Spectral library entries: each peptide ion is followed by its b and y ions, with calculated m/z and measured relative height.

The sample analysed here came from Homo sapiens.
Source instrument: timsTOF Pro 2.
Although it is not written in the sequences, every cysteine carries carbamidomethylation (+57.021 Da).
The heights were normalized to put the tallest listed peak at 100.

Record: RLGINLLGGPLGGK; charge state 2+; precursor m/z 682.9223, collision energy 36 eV
261.156 = 79 y3, 374.240 = 72 y4, 440.298 = 57 b4, 471.293 = 50 y5,
528.314 = 62 y6, 554.341 = 38 b5, 585.336 = 100 y7, 667.425 = 52 b6,
698.420 = 63 y8, 780.509 = 62 b7, 811.504 = 48 y9, 837.531 = 96 b8,
894.552 = 57 b9, 925.547 = 59 y10, 1095.652 = 50 y12, 1104.689 = 62 b11,
1161.710 = 44 b12, 1218.732 = 22 b13

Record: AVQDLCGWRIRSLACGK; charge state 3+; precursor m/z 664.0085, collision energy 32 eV
299.171 = 12 b3, 364.165 = 18 y3, 414.198 = 12 b4, 435.202 = 15 y4,
527.282 = 14 b5, 548.286 = 6 y5, 635.318 = 5 y6, 652.356 = 16 y11^2,
678.354 = 14 b11^2, 687.313 = 16 b6, 732.372 = 19 y12^2, 778.412 = 16 b13^2,
788.914 = 64 y13^2, 791.419 = 21 y7, 813.930 = 18 b14^2, 846.427 = 100 y14^2,
893.946 = 19 b15^2, 904.503 = 13 y8, 910.456 = 85 y15^2, 922.456 = 17 b16^2,
930.414 = 18 b8, 959.991 = 20 y16^2, 1199.599 = 2 b10

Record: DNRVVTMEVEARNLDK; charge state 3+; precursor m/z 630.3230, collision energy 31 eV
262.140 = 60 y2, 472.762 = 96 y8^2, 473.227 = 93 b8^2, 522.761 = 29 b9^2,
537.283 = 86 y9^2, 584.315 = 48 b5, 602.803 = 100 y10^2, 645.368 = 6 y5,
685.363 = 79 b6, 716.405 = 60 y6, 752.395 = 84 y13^2, 757.873 = 63 b13^2,
814.415 = 75 b14^2, 816.403 = 73 b7, 845.448 = 37 y7, 871.928 = 56 b15^2,
944.516 = 33 y8, 945.446 = 64 b8, 1073.559 = 34 y9

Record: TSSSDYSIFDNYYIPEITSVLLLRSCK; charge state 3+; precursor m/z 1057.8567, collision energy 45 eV
276.119 = 33 b3, 478.178 = 64 b5, 641.241 = 67 b6, 728.273 = 38 b7,
758.432 = 100 y13^2, 841.357 = 56 b8, 889.529 = 36 y7, 896.505 = 46 y15^2,
978.037 = 75 y16^2, 1035.059 = 58 y17^2, 1092.572 = 68 y18^2, 1166.106 = 75 y19^2,
1222.648 = 73 y20^2, 1266.164 = 66 y21^2, 1347.696 = 52 y22^2, 1405.209 = 27 y23^2,
1656.706 = 52 b14

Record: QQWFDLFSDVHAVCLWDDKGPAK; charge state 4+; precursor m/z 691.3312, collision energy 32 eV
308.177 = 71 y6^2, 315.203 = 42 y3, 372.224 = 58 y4, 443.204 = 59 b3,
458.730 = 46 y8^2, 500.319 = 46 y5, 590.272 = 34 b4, 595.287 = 100 y10^2,
615.346 = 24 y6, 680.340 = 60 y12^2, 705.299 = 55 b5, 730.373 = 43 y7,
748.869 = 44 y13^2, 798.404 = 39 y14^2, 818.383 = 22 b6, 899.433 = 68 y16^2,
916.452 = 83 y8, 923.933 = 60 b15^2, 972.967 = 39 y17^2, 1029.509 = 15 y18^2,
1029.536 = 37 y9, 1087.023 = 22 y19^2, 1160.557 = 40 y20^2, 1167.510 = 45 b9,
1189.567 = 21 y10, 1359.673 = 27 y12, 1595.800 = 36 y14

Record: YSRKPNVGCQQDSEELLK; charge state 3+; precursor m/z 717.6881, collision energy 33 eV
260.197 = 74 y2, 502.324 = 59 y4, 531.761 = 11 b9^2, 535.299 = 42 b4,
595.790 = 35 b10^2, 625.290 = 87 y10^2, 631.366 = 100 y5, 659.820 = 90 b11^2,
717.333 = 66 b12^2, 718.398 = 64 y6, 746.394 = 53 b6, 760.357 = 68 y13^2,
760.849 = 56 b13^2, 825.370 = 59 b14^2, 833.425 = 27 y7, 845.463 = 62 b7,
889.892 = 60 b15^2, 902.484 = 28 b8, 946.434 = 62 b16^2, 950.981 = 55 y16^2,
961.484 = 45 y8, 994.497 = 43 y17^2, 1002.976 = 34 b17^2, 1062.515 = 33 b9,
1190.573 = 60 b10, 1306.594 = 38 y11, 1405.663 = 44 y12

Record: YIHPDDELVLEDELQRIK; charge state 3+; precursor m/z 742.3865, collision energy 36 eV
414.214 = 64 b3, 416.298 = 70 y3, 515.780 = 99 y8^2, 541.761 = 88 b9^2,
544.357 = 40 y4, 572.322 = 73 y9^2, 621.856 = 8 y10^2, 657.441 = 49 y5,
678.398 = 71 y11^2, 720.338 = 93 b12^2, 741.320 = 64 b6, 742.920 = 89 y12^2,
786.483 = 57 y6, 841.401 = 77 b14^2, 857.947 = 81 y14^2, 870.363 = 70 b7,
901.510 = 47 y7, 906.473 = 100 y15^2, 975.002 = 79 y16^2, 983.447 = 59 b8,
983.481 = 59 b16^2, 1030.553 = 47 y8, 1031.544 = 73 y17^2, 1082.515 = 50 b9,
1143.637 = 48 y9, 1195.599 = 18 b10, 1242.705 = 57 y10, 1324.642 = 52 b11

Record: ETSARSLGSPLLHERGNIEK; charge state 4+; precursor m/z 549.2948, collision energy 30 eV
491.757 = 45 y8^2, 550.291 = 83 b11^2, 604.841 = 100 y10^2, 653.367 = 85 y11^2,
675.362 = 37 b13^2, 696.883 = 58 y12^2, 716.405 = 56 y6, 725.394 = 53 y13^2,
846.445 = 38 b16^2, 903.466 = 35 b17^2, 982.506 = 29 y8, 1095.591 = 13 y9

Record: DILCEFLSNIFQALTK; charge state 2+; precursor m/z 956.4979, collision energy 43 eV
342.202 = 100 b3, 432.282 = 94 y4, 778.344 = 55 b6, 934.536 = 80 y8,
1021.568 = 62 y9, 1134.652 = 52 y10, 1410.763 = 75 y12

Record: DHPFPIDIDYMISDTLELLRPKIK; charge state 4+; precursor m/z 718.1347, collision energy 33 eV
468.235 = 46 b8^2, 497.214 = 53 b4, 594.267 = 38 b5, 605.898 = 57 y10^2,
607.280 = 48 b10^2, 641.446 = 46 y5, 663.411 = 53 y11^2, 672.800 = 62 b11^2,
706.927 = 100 y12^2, 707.351 = 54 b6, 754.530 = 51 y6, 763.469 = 95 y13^2,
822.378 = 53 b7, 828.990 = 49 y14^2, 867.614 = 49 y7, 910.521 = 80 y15^2,
935.462 = 45 b8, 968.035 = 30 y16^2, 996.656 = 15 y8, 1050.489 = 24 b9,
1213.552 = 35 b10, 1412.847 = 43 y12

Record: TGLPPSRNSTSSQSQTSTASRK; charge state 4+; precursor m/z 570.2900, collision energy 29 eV
281.669 = 100 y5^2, 369.213 = 77 b4, 390.246 = 47 y3, 547.283 = 25 y10^2,
562.331 = 44 y5, 649.363 = 44 y6, 764.871 = 77 b15^2, 878.469 = 35 y8

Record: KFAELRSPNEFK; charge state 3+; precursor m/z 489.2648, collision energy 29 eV
294.181 = 80 y2, 347.208 = 30 b3, 416.737 = 4 b7^2, 495.772 = 46 y8^2,
522.285 = 54 b9^2, 537.267 = 25 y4, 560.293 = 45 y9^2, 586.807 = 69 b10^2,
595.812 = 100 y10^2, 634.320 = 28 y5, 660.341 = 38 b11^2, 669.346 = 99 y11^2,
721.352 = 33 y6, 990.537 = 19 y8, 1043.563 = 60 b9, 1119.579 = 37 y9,
1172.606 = 17 b10